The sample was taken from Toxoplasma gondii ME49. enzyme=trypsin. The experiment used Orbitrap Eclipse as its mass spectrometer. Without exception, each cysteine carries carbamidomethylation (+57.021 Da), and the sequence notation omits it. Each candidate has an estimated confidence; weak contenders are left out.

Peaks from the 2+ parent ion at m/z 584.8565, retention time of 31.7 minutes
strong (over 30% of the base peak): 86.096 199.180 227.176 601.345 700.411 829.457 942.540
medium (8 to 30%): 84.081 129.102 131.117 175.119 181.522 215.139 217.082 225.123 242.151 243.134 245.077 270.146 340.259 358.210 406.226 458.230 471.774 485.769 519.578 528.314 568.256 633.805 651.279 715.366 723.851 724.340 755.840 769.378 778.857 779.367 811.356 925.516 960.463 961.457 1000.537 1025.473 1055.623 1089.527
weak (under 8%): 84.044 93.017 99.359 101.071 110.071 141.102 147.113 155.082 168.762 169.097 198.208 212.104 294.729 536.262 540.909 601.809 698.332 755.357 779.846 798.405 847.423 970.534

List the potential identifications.
ILLEVSNRPK (high)

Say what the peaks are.
84.044 [E-H2O immonium], 84.081 [K-NH3 immonium], 86.096 [L/I immonium], 129.102 [y1-H2O+], 147.113 [y1+], 199.180 [a2+], 215.139 [int LE-CO], 225.123 [int LE-H2O], 227.176 [b2+], 243.134 [int LE], 340.259 [b3+], 406.226 [y7-H2O++], 471.774 [y8++], 528.314 [y9++], 601.345 [y5+], 700.411 [y6+], 829.457 [y7+], 925.516 [y8-NH3+], 942.540 [y8+], 1055.623 [y9+]